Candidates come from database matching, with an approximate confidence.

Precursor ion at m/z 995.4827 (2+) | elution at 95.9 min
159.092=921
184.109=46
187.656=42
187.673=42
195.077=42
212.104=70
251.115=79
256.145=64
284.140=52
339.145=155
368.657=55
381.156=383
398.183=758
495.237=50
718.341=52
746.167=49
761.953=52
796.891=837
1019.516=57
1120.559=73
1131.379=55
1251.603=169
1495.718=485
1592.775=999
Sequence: NPWPPFMTSTLQQEASR, probability 90%
Mods: none
Bond coverage: 7 of 16
Protein: DNA topoisomerase 1 (topA, A1AZS7)
Protein positions: 254-270
Taxon: Paracoccus denitrificans
Residues the ladder does not order: N1-P2, P5-F6, S9-L11, Q12-R17
Fragment ions: y6 = 718.34; y9 = 1019.52; y10 = 1120.56; y11 = 1251.60; y13 = 1495.72; y14 = 1592.78; y14++ = 796.89; b2 = 212.10; b3 = 398.18; b4 = 495.24; b2-NH3 = 195.08; b3-NH3 = 381.16; a2 = 184.11; internal-PW-CO = 256.15; internal-PW = 284.14; immonium W = 159.09

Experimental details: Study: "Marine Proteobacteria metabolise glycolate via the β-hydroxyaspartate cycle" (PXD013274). Origin (species): Paracoccus denitrificans PD1222. Sample details: strain: PD1222; material: cells; time: mid-exponential phase; extract: SDS lysate, tryptic peptides (SP3). The sample was digested using trypsin. Mass spectrometer: Q Exactive.